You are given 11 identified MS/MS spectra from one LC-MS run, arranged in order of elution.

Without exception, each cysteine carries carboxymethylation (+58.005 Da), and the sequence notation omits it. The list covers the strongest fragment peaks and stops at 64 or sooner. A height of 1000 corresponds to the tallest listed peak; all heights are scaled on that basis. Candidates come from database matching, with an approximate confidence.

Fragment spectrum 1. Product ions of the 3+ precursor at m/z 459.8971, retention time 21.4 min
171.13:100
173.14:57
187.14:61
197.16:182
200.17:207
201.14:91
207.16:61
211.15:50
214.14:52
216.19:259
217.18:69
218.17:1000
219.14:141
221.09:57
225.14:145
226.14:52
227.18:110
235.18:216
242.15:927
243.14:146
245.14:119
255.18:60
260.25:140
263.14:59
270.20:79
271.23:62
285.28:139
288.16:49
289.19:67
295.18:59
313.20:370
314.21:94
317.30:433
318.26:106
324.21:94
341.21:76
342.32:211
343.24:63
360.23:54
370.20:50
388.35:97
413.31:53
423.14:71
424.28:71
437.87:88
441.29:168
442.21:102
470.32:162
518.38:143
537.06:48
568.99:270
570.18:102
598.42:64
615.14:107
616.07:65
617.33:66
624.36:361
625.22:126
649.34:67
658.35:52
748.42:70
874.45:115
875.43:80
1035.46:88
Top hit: LQTCCDKPLLK 99%
Precursor mass error: +1.1 ppm; Observed mass: 1376.669 Da
Labelled peaks: y3++ (187.14) | y5+++ (200.17) | a2 (214.14) | b2-NH3 (225.14) | b2 (242.15) | y2 (260.25) | b5-H2O++ (324.21) | y7++ (437.87) | y4 (470.32) | y8++ (518.38) | y9++ (568.99) | y5 (598.42) | y7 (874.45) | y7 isotope (875.43) | y8 (1035.46)

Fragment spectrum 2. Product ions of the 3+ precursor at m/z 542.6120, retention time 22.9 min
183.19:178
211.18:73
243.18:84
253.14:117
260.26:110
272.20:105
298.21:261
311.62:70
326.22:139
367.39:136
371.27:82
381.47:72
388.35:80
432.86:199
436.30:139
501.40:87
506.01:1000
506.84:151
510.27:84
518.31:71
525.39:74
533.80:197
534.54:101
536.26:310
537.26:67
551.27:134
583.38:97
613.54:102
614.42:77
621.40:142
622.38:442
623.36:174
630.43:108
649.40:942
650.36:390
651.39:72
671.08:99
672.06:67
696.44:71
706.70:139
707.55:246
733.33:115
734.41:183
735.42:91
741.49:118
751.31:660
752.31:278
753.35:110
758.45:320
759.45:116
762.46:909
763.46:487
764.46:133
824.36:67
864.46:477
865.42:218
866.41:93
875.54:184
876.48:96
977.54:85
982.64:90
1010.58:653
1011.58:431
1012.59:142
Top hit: RYESLLLEADCKK 99%
Precursor mass error: +0.7 ppm; Observed mass: 1624.814 Da
Labelled peaks: y5++ (311.62) | y6-H2O++ (367.39) | y7++ (432.86) | y3 (436.30) | b4-H2O (518.31) | b4 (536.26) | b4 isotope (537.26) | y4 (551.27) | a5 (621.40) | y5 (622.38) | y5 isotope (623.36) | b5 (649.40) | b5 isotope (650.36) | y6-H2O (733.33) | y6 (751.31) | y6 isotope (752.31) | b6 (762.46) | b6 isotope (763.46) | y7 (864.46) | y7 isotope (865.42) | b7 (875.54) | b7 isotope (876.48) | y8 (977.54)

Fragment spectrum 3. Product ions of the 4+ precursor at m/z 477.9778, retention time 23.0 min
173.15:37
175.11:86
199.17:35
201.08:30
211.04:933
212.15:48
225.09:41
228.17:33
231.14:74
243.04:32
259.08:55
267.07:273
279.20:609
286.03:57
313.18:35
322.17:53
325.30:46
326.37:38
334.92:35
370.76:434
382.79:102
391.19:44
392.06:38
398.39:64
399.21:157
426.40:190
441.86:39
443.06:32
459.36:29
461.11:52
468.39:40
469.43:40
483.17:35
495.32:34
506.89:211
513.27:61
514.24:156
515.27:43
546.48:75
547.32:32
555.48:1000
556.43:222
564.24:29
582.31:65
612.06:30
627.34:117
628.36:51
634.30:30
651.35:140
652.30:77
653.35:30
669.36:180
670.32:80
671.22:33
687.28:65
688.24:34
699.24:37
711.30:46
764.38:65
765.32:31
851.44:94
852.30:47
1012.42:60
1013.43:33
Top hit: TPNLSSSLPCSHLDSHR 99%
Precursor mass error: +1.3 ppm; Observed mass: 1907.882 Da
Labelled peaks: y1 (175.11) | b2 (199.17) | b3 (313.18) | y9+++ (370.76) | y6++ (382.79) | y3 (399.21) | y7++ or b4 (426.40) | y8++ (506.89) | b5 (513.27) | y4 (514.24) | y4 isotope (515.27) | y9++ (555.48) | b6-H2O (582.31) | y5 (627.34) | y5 isotope (628.36) | b7-H2O (669.36) | b7 (687.28) | b7 isotope (688.24) | y6 (764.38) | y6 isotope (765.32) | y7 (851.44) | y7 isotope (852.30) | y8 (1012.42) | y8 isotope (1013.43)

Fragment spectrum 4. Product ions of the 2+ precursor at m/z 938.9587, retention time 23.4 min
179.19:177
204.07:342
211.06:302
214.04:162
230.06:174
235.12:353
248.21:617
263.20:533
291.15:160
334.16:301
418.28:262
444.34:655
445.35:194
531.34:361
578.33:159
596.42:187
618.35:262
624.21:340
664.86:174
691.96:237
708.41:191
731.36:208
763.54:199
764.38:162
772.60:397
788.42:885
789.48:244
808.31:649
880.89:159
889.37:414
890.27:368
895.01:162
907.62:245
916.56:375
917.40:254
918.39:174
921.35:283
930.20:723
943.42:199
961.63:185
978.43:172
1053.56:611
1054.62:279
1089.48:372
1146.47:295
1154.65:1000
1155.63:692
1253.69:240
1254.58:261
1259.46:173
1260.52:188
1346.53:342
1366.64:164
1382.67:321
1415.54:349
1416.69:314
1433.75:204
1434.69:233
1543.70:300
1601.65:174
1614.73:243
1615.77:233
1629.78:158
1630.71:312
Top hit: VYACEVTHQGLSSPVTK 99%
Precursor mass error: -0.4 ppm; Observed mass: 1875.903 Da
Labelled peaks: y2-H2O (230.06) | a2 (235.12) | y2 (248.21) | b2 (263.20) | b3 (334.16) | y4 (444.34) | y4 isotope (445.35) | y5 (531.34) | y6 (618.35) | b5 (624.21) | y13++ (691.96) | y7 (731.36) | y14-H2O++ (763.54) | y14++ (772.60) | y8 (788.42) | y8 isotope (789.48) | y15++ (808.31) | y16++ (889.37) | y9 (916.56) | y9 isotope (917.40) | p-H2O++ (930.20) | b8-H2O (943.42) | y10 (1053.56) | y10 isotope (1054.62) | b9 (1089.48) | b10 (1146.47) | y11 (1154.65) | y11 isotope (1155.63) | y12 (1253.69) | b11 (1259.46) | b12 (1346.53) | y13 (1382.67) | b13 (1433.75) | y14 (1543.70) | y15 (1614.73) | y15 isotope (1615.77) | b15 (1629.78)

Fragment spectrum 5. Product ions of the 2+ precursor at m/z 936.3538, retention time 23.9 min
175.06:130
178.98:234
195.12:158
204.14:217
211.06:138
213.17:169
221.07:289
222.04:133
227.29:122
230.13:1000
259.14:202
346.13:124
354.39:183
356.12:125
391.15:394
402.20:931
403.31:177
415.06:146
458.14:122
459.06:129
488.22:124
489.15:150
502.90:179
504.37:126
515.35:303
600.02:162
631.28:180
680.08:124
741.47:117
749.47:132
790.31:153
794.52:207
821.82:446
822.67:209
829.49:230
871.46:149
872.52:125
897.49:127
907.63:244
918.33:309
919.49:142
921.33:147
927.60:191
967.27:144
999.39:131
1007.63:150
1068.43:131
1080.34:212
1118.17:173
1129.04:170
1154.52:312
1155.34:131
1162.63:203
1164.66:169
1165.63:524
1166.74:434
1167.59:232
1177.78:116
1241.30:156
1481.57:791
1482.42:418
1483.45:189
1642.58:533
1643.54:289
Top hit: TQCPDDSTCCELPTGK 90%
Precursor mass error: +1.3 ppm; Observed mass: 1870.693 Da
Labelled peaks: y2 (204.14) | b2-NH3 (213.17) | b2 (230.13) | b3 (391.15) | y4 (402.20) | y4 isotope (403.31) | b4 (488.22) | y5 (515.35) | y13++ (741.47) | y14++ (821.82) | p-H2O++ (927.60) | y10 (1154.52) | y10 isotope (1155.34) | y13 (1481.57) | y13 isotope (1482.42) | y14 (1642.58) | y14 isotope (1643.54)

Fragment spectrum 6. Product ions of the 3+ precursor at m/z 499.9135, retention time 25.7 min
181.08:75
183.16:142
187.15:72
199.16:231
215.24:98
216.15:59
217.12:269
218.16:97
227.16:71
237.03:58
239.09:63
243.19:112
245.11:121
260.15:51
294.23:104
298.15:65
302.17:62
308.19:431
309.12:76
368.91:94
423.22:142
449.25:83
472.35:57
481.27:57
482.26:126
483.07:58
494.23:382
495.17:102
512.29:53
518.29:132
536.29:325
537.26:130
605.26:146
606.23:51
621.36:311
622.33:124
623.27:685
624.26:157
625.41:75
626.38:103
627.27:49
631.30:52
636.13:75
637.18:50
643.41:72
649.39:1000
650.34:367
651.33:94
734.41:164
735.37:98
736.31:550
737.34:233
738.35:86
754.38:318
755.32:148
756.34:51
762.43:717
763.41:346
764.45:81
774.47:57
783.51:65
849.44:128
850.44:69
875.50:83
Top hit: RYESLLLEADCK 99%
Precursor mass error: +0.4 ppm; Observed mass: 1496.719 Da
Labelled peaks: b2-H2O (302.17) | y2 (308.19) | y6++ (368.91) | y3 (423.22) | b3 (449.25) | y4 (494.23) | y4 isotope (495.17) | b4-H2O (518.29) | b4 (536.29) | b4 isotope (537.26) | y5-H2O (605.26) | a5 (621.36) | y5 (623.27) | y5 isotope (624.26) | b5-H2O (631.30) | b5 (649.39) | b5 isotope (650.34) | y6 (736.31) | y6 isotope (737.34) | b6 (762.43) | b6 isotope (763.41) | y7 (849.44) | y7 isotope (850.44) | b7 (875.50)

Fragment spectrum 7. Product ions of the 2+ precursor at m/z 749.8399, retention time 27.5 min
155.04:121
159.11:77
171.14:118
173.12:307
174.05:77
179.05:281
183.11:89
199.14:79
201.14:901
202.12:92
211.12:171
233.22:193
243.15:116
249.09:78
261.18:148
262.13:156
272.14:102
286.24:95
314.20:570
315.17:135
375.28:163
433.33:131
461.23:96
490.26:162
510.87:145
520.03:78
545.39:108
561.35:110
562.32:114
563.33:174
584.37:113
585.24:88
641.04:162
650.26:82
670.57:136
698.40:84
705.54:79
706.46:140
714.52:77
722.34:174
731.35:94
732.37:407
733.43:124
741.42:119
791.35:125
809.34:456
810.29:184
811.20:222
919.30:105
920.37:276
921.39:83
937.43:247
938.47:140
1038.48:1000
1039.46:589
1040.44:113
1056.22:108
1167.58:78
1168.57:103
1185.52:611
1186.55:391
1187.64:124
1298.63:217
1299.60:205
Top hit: AELFTQSCADLDK 99%
Precursor mass error: -0.3 ppm; Observed mass: 1497.665 Da
Labelled peaks: a2 (173.12) | b2-H2O (183.11) | b2 (201.14) | y2 (262.13) | a3 (286.24) | b3 (314.20) | y3 (375.28) | a4 (433.33) | b4 (461.23) | y4 (490.26) | y9++ (520.03) | y5 (561.35) | b5 (562.32) | y12-H2O++ (705.54) | y12++ (714.52) | y6 (722.34) | y7-H2O (791.35) | y7 (809.34) | y7 isotope (810.29) | b8-H2O or y8-NH3 (920.37) | y8 (937.43) | y9 (1038.48) | y9 isotope (1039.46) | y10-H2O (1167.58) | y10 (1185.52) | y10 isotope (1186.55) | y11 (1298.63) | y11 isotope (1299.60)

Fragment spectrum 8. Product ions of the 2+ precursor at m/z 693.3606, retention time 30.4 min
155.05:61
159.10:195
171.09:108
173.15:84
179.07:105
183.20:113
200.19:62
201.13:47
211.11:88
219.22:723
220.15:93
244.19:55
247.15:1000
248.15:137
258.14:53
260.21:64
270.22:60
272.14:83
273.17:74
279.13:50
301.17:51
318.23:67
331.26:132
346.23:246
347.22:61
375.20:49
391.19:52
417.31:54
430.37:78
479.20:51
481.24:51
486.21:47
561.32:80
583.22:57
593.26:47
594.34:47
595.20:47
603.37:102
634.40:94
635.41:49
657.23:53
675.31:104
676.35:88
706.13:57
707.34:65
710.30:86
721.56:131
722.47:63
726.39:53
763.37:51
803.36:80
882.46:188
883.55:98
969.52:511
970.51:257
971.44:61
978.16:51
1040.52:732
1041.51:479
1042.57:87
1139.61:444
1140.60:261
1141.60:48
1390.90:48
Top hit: VFVASCSGFVAIK 99%
Precursor mass error: +0.4 ppm; Observed mass: 1384.707 Da
Labelled peaks: a2 (219.22) | b2 (247.15) | y2 (260.21) | a3 (318.23) | y3 (331.26) | b3 (346.23) | b4 (417.31) | y4 (430.37) | b5-H2O (486.21) | y11-H2O++ (561.32) | y6 (634.40) | y6 isotope (635.41) | y7 (721.56) | y7 isotope (722.47) | y8 (882.46) | y8 isotope (883.55) | y9 (969.52) | y9 isotope (970.51) | y10 (1040.52) | y10 isotope (1041.51) | y11 (1139.61) | y11 isotope (1140.60)

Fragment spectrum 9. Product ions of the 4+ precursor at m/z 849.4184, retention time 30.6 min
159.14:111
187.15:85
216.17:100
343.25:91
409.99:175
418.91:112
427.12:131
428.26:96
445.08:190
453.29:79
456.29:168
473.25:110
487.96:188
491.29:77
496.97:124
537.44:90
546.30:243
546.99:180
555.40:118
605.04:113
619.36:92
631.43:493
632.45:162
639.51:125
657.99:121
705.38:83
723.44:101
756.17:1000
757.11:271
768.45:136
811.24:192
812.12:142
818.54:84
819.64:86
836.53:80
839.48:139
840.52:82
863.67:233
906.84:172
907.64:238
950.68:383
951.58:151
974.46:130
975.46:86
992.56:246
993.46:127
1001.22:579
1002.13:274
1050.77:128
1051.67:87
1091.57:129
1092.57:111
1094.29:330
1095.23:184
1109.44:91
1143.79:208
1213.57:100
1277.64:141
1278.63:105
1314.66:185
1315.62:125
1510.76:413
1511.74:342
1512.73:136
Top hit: QSSGLYSLSSVVSVTSSSQPVTCNVAHPATNTK 99%
Precursor mass error: +2.6 ppm; Observed mass: 3393.644 Da
Labelled peaks: b2 (216.17) | b4-NH3 (343.25) | b9-H2O++ (453.29) | b5-NH3 (456.29) | b5 (473.25) | y17+++ or b12++ (605.04) | b6-NH3 (619.36) | y6 (631.43) | y6 isotope (632.45) | y12++ (657.99) | b7-H2O (705.38) | b7 (723.44) | y14++ (756.17) | y7 (768.45) | b8-H2O (818.54) | b8 (836.53) | y8 (839.48) | y8 isotope (840.52) | y16++ (863.67) | y17++ (906.84) | y18++ (950.68) | y19++ (1001.22) | y20++ (1050.77) | b22++ or b11-H2O (1091.57) | y21++ (1094.29) | b11 (1109.44) | y22++ (1143.79) | y11 (1213.57) | b13-H2O (1277.64) | b13-H2O isotope (1278.63) | y12 (1314.66) | y12 isotope (1315.62) | y14 (1510.76) | y14 isotope (1511.74)

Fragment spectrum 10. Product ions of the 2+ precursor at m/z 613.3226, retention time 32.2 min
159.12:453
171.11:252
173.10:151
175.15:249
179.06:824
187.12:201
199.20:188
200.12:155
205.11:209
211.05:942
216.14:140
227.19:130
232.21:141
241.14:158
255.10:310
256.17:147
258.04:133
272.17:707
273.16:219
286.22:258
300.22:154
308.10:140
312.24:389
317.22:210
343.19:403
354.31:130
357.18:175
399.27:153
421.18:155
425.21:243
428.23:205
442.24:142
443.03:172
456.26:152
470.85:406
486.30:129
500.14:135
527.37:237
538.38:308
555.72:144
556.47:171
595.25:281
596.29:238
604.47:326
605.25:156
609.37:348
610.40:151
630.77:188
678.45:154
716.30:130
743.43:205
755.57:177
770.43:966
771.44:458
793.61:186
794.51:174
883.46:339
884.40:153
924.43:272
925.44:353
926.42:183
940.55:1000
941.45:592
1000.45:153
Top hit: DGLGLCALIHR 99%
Precursor mass error: +1.8 ppm; Observed mass: 1224.631 Da
Labelled peaks: b2 (173.10) | y1 (175.15) | b3 (286.22) | y2 (312.24) | b4 (343.19) | y3 (425.21) | a5 (428.23) | y7++ (442.24) | b5 (456.26) | y8++ (470.85) | y9++ (527.37) | y4 (538.38) | p-H2O++ (604.47) | y5 (609.37) | y5 isotope (610.40) | y6 (770.43) | y6 isotope (771.44) | y7 (883.46) | y7 isotope (884.40) | y8 (940.55) | y8 isotope (941.45)

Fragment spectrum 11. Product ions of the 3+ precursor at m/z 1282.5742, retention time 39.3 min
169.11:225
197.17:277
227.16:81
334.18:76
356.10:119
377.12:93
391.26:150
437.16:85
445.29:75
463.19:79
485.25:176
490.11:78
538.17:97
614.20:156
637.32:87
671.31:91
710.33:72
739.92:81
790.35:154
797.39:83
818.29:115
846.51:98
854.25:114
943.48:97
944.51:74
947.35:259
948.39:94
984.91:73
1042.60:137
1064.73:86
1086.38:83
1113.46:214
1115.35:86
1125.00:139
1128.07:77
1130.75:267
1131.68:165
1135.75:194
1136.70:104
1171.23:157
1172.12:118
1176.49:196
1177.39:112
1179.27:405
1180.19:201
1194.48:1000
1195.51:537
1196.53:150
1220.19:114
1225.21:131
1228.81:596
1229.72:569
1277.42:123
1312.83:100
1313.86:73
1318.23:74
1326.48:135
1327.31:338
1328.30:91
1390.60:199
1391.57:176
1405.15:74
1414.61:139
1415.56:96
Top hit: VPPPVFYNKPPEIDITCWDADPVPEEEEGFEGGD 90%
Precursor mass error: +0.8 ppm; Observed mass: 3844.701 Da
Labelled peaks: a2 (169.11) | b2 (197.17) | y4 (377.12) | b4 (391.26) | b5 (490.11) | b6 (637.32) | y7 (710.33) | b13++ (739.92) | b14++ (797.39) | b15++ (854.25) | b17++ (984.91) | b9 (1042.60) | b19++ (1135.75) | b20++ (1171.23) | y11-H2O (1176.49) | y11-H2O isotope (1177.39) | y11 (1194.48) | y11 isotope (1195.51) | b21++ (1228.81) | b22++ (1277.42) | b23++ (1326.48) | y13 (1390.60) | y13 isotope (1391.57)

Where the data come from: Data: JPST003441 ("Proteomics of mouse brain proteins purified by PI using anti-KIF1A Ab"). organism=Mus musculus. The study aims to identify proteins that interact with the motor protein KIF1A in mouse brain. Brain proteins were immunoprecipitated with an anti-KIF1A antibody on Protein G and the eluate analysed by LC-MS/MS; only one run is deposited and there is no control pull-down. Mouse brain lysate immunoprecipitated with anti-KIF1A antibody on Protein G beads, eluted, digested and analysed by LC-MS/MS on an Orbitrap Fusion Lumos. The sample: material: brain; treatment: pull-down with anti-KIF1A antibody. Digested with trypsin. Acquired on Orbitrap Fusion Lumos with HCD. MS2 resolution: low (0.5 m/z tolerance).